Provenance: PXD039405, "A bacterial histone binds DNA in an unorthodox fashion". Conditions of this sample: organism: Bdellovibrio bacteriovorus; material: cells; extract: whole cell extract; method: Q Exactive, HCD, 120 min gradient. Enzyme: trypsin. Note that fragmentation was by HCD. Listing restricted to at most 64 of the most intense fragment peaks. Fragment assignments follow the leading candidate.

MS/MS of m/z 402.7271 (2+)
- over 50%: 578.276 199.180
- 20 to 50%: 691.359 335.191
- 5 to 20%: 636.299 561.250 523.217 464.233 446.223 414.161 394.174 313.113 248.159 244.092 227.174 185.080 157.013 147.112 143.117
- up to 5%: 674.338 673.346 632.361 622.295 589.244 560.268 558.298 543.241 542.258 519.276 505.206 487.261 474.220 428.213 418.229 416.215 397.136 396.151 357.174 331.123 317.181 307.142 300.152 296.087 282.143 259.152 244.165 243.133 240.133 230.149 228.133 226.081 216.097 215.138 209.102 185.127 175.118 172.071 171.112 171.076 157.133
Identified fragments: y5 578.276, a2 199.180, y6 691.359, y3 335.191, int NE 244.092, y5-NH3 561.250, y2 248.159, y4 464.233, y1 147.112, b2 227.174, y4-H2O 446.223, int NES-H2O 313.113, int NE-CO 216.097, int NE-H2O 226.081, int NES 331.123, y5-H2O 560.268, y2-H2O 230.149, int IN 228.133, y6-H2O 673.346, int INE 357.174, y3-H2O 317.181, y6-NH3 674.338
Candidate peptides:
* LINESTK (prob. 99%)
Precursor mass error: +0.9 ppm | Backbone bonds with an ion: 6 of 6 | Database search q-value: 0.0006 | Protein: Chemotaxis protein (B9G79_05090, A0A1Z3N6B9) | Protein's organism: Bdellovibrio bacteriovorus | Residues the ladder does not order: none